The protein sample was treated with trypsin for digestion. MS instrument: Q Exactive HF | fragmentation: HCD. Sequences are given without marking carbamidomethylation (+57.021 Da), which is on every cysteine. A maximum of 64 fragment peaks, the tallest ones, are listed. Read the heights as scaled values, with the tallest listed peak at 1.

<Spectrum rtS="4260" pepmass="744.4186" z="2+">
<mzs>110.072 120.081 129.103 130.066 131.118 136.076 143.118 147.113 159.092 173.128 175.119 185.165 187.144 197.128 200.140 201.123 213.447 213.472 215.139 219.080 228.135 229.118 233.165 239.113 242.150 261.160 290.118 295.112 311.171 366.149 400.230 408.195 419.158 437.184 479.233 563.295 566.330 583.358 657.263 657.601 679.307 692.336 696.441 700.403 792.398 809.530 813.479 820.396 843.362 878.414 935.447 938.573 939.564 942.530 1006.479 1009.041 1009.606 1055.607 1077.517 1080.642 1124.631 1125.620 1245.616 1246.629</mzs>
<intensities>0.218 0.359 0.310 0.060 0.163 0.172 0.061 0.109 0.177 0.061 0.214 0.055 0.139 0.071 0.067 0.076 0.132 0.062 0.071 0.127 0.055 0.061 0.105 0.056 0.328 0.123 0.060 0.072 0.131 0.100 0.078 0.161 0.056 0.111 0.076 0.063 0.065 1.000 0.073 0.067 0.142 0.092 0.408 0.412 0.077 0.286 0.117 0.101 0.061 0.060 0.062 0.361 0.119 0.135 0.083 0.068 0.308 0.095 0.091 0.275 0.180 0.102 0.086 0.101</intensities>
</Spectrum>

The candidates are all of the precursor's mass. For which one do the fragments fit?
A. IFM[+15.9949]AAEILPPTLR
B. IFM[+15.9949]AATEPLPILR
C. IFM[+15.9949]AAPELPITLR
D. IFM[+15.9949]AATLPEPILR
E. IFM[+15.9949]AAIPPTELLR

Which one? A, IFM[+15.9949]AAEILPPTLR.

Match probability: 99%
Fragment annotation: 120.081 is immonium F, 175.119 is y1, 187.144 is int(TL-CO), 197.128 is int(TL-H2O), 215.139 is int(TL), 219.080 is int(M[+15.9949]A), 233.165 is a2, 261.160 is b2, 290.118 is int(M[+15.9949]AA), 295.112 is int(FM[+15.9949]), 366.149 is int(FM[+15.9949]A), 408.195 is b3, 419.158 is int(M[+15.9949]AAE), 437.184 is int(FM[+15.9949]AA), 479.233 is b4, 566.330 is y5-NH3, 583.358 is y5, 679.307 is b6, 696.441 is y6, 792.398 is b7, 809.530 is y7, 938.573 is y8, 1009.606 is y9, 1080.642 is y10